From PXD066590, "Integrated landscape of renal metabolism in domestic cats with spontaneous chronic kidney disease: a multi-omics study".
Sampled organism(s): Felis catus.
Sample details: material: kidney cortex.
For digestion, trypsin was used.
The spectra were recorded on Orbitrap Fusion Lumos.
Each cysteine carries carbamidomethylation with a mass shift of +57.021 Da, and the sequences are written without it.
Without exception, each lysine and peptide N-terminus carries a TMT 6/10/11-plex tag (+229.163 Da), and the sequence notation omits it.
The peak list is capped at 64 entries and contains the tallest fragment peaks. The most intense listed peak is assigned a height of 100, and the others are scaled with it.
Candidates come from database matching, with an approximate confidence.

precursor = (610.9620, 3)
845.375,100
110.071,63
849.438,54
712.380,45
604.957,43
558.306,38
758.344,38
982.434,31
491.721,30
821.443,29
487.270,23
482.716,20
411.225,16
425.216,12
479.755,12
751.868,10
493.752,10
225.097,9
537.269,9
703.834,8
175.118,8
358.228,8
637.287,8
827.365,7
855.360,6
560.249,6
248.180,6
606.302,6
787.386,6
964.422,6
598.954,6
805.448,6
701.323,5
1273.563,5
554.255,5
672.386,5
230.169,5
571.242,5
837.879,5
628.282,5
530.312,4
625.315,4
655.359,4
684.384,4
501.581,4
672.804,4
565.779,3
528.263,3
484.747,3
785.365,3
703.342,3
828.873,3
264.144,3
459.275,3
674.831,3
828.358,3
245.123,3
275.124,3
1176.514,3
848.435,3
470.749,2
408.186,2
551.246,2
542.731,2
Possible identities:
- QEAPGHHSGFEYSR [secure]
Mods: only the fixed ones; Molecular formula: C77[13C]4H116N23[15N]O25; Monoisotopic mass: 1829.8648 Da; Intensity explained: 86%; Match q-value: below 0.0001; Source protein: Cystathionine gamma-lyase (CTH, A0ABI7Y2U1); Location: 49-62; Taxon: Felis catus; Observed mass: 1829.864 Da
Peak annotations: 845.375 -> y7, 110.071 -> imm. H, 849.438 -> b6, 712.380 -> b5, 604.957 -> precursor-H2O^3+, 558.306 -> b3, 758.344 -> y6, 982.434 -> y8, 491.721 -> y8^2+, 821.443 -> a6, 487.270 -> b2, 482.716 -> y8-H2O^2+, 425.216 -> y3, 493.752 -> b7^2+, 225.097 -> internal HS, 537.269 -> b8^2+, 703.834 -> b11^2+, 175.118 -> y1, 358.228 -> b1, 637.287 -> y11^2+, 827.365 -> y7-H2O, 560.249 -> y9^2+, 964.422 -> y8-H2O, 701.323 -> y5, 1273.563 -> y11, 554.255 -> y4, 230.169 -> intact tag, 628.282 -> y11-H2O^2+, 530.312 -> a3, 655.359 -> b4, 684.384 -> a5, 672.804 -> y12^2+, 565.779 -> b9^2+, 528.263 -> b8-H2O^2+, 484.747 -> b7-H2O^2+, 785.365 -> b12^2+, 828.873 -> b13^2+, 459.275 -> a2, 245.123 -> y2-NH3, 275.124 -> internal HH, 1176.514 -> y10, 408.186 -> y3-NH3, 551.246 -> y9-H2O^2+